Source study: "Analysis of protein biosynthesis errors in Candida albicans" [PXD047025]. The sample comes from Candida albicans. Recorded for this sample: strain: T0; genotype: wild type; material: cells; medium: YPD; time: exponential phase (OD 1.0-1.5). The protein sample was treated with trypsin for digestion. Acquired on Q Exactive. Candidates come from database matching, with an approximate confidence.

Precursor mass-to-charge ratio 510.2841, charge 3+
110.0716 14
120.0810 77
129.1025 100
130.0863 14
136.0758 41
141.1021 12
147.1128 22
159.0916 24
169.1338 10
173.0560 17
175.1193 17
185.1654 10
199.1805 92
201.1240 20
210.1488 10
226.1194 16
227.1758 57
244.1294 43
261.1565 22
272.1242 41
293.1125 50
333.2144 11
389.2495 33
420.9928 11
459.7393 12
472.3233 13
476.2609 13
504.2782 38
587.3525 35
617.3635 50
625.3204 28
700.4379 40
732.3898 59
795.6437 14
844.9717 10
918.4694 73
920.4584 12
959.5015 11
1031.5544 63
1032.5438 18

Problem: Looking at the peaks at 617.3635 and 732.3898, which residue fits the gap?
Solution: The gap is 115.0263, which matches aspartate (D), residue mass 115.0269.

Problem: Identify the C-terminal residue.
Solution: That is lysine (K).

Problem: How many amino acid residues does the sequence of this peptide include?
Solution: The peptide has 13 residues.

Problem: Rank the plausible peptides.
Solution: DGVIILWDLN(+0.98)KNK - 99%

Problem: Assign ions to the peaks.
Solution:
y(1)	147.1128
y(2)	261.1565
y(3)	389.2495
y(4)	504.2782
y(5)	617.3635
y(6)	732.3898
y(7)	918.4694
y(7)++	459.7393
y(8)	1031.5544
b(2)	173.0560
b(3)	272.1242
y(1)-H2O	129.1025
y(1)-NH3	130.0863
a(3)	244.1294
II-CO internal	199.1805
II internal	227.1758
Imm-W	159.0916